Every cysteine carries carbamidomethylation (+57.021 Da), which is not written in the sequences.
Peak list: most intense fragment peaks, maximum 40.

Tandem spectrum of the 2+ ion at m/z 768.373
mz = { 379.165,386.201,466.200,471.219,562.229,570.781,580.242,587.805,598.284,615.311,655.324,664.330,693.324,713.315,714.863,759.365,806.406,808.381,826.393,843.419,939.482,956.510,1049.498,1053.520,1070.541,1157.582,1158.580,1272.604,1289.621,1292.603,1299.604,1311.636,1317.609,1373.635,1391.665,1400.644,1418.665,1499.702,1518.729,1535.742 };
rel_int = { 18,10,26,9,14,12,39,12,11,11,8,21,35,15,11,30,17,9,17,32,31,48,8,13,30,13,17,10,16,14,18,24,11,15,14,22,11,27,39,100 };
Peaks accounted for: {"y3 +CTV": 379.165, "y4 +S": 466.200, "y5 +N": 580.242, "y6 +L": 693.324, "y7 +L": 806.406, "y9 +QD": 1049.498, "b3 +QKE": 386.201, "b5 +TQ": 615.311, "b7 +DL": 843.419, "b8 +L": 956.510, "b9 +N": 1070.541, "b10 +S": 1157.582, "b11 +C": 1317.609, "b12 +T": 1418.665, "y5-H2O": 562.229, "b5-NH3": 598.284, "b6-NH3": 713.315, "b7-NH3": 826.393, "b8-NH3": 939.482, "b9-NH3": 1053.520, "b10-NH3^2": 570.781, "b11-H2O": 1299.604, "b12-H2O": 1400.644, "a11": 1289.621, "precursor-H2O^2": 759.365, "precursor": 1535.742, "b10 M+1": 1158.580}
Candidate: QKETQDLLNSCTV
Conf.: 99%
Modified residues: only the fixed ones
Monoisotopic mass: 1534.7297 Da
Share of listed intensity explained: 75%
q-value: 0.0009
Precursor neutral mass: 1534.731 Da
Cleavage: one end was not made by the enzyme

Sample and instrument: The sample comes from Flavobacterium johnsoniae. Conditions of this sample: medium: CYE medium. The digestion used trypsin. MS used: timsTOF Pro.